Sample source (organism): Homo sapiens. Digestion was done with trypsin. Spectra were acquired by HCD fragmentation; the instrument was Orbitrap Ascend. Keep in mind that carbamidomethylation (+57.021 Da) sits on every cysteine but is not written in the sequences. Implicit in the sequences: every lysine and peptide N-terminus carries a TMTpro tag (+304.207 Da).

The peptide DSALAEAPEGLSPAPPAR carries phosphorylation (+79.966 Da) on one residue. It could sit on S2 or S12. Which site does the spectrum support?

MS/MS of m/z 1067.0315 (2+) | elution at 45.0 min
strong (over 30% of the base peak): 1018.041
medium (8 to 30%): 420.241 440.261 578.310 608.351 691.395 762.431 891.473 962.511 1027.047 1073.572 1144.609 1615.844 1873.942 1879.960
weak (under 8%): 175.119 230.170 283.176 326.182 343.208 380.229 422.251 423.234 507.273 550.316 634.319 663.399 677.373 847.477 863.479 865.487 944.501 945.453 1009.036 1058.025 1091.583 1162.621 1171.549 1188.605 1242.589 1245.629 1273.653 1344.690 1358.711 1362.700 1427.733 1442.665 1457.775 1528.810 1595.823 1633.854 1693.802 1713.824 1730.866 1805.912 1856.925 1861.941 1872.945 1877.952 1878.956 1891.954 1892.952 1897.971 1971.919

Position of the modification: S12. Written out: DSALAEAPEGLS[+79.9663]PAPPAR. Localization to S12 is in line with b4 at 691.395, b6 at 891.473 and b7 at 962.511; localization to S2 is not.

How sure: confident, 99%
Peak labels: 175.119 is y1, 326.182 is y3-NH3, 343.208 is y3, 420.241 is b1, 422.251 is y4-H2O, 423.234 is y4-NH3, 440.261 is y4, 507.273 is b2, 550.316 is a3, 578.310 is b3, 608.351 is y6, 663.399 is a4, 677.373 is y7-H3PO4, 691.395 is b4, 762.431 is b5, 847.477 is y9-H3PO4, 863.479 is a6, 891.473 is b6, 944.501 is b7-H2O, 945.453 is y9, 962.511 is b7, 1018.041 is parent-H3PO4^2, 1058.025 is parent-H2O^2, 1073.572 is y11-H3PO4, 1144.609 is y12-H3PO4, 1171.549 is y11, 1188.605 is b9, 1242.589 is y12, 1245.629 is b10, 1273.653 is y13-H3PO4, 1344.690 is y14-H3PO4, 1358.711 is b11, 1427.733 is b12-H3PO4, 1442.665 is y14, 1457.775 is y15-H3PO4, 1528.810 is y16-H3PO4, 1595.823 is b14-H3PO4, 1615.844 is y17-H3PO4, 1693.802 is b14, 1713.824 is y17